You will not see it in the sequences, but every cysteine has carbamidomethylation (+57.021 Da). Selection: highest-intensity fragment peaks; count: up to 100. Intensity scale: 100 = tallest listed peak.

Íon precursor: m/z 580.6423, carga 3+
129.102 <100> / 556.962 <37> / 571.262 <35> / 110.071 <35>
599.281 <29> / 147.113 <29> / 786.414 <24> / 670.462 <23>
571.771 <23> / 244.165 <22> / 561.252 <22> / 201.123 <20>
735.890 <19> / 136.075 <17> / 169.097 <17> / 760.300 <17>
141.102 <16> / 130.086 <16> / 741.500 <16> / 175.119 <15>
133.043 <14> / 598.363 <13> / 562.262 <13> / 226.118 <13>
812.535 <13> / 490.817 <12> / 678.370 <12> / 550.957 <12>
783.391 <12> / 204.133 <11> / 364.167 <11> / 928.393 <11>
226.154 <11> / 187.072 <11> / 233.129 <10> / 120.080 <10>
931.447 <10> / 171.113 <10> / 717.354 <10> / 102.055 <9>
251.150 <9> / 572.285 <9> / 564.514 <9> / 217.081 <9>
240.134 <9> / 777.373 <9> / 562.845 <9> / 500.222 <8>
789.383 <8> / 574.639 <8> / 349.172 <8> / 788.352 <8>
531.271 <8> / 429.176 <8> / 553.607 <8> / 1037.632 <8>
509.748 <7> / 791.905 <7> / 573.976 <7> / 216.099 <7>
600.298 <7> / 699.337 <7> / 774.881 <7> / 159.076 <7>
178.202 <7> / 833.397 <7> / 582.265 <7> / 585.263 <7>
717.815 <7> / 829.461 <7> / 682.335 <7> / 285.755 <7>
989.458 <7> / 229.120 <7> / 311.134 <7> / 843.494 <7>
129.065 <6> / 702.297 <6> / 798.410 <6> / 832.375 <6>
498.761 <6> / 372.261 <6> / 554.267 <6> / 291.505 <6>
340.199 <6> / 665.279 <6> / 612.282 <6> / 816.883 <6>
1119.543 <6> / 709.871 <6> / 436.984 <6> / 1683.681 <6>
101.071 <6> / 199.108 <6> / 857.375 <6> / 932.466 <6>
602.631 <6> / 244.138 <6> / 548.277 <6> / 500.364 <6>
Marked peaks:
| m/z | ion |
|---|---|
| 147.11 | y1+ |
| 244.17 | y2+ |
| 372.26 | y3+ |
| 670.46 | y6+ |
| 741.50 | y7+ |
| 812.54 | y8+ |
| 490.82 | y10++ |
| 562.85 | y12++ |
| 598.36 | y13++ |
| 678.37 | y14++ |
| 735.89 | y15++ |
| 786.41 | y16++ |
| 556.96 | y17+++ |
| 169.10 | b2+ |
| 760.30 | b8+ |
| 928.39 | b10+ |
| 129.10 | y1-H2O+ |
| 130.09 | y1-NH3+ |
| 226.15 | y2-H2O+ |
| 141.10 | a2+ |
| 574.64 | precursor-H2O+++ |
| 216.10 | int. ASG |
| 226.12 | int. GPA |
| 240.13 | int. PAA |
| 133.04 | imm(C(cam)) |
Candidate: APTDCASGPAAAGIKKPK
Estimated probability: 99%
Lower-ranked matches: none close
PTMs: only the fixed ones
Formula: C74H126N22O24S
Theoretical neutral mass: 1738.9036 Da
Precursor error: +0.8 ppm
Matched intensity: 40%
Bond coverage: 13 of 17

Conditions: Conditions of this sample: run type: standard. MS/MS fragmentation: HCD. These are synthetic peptides, not a digest.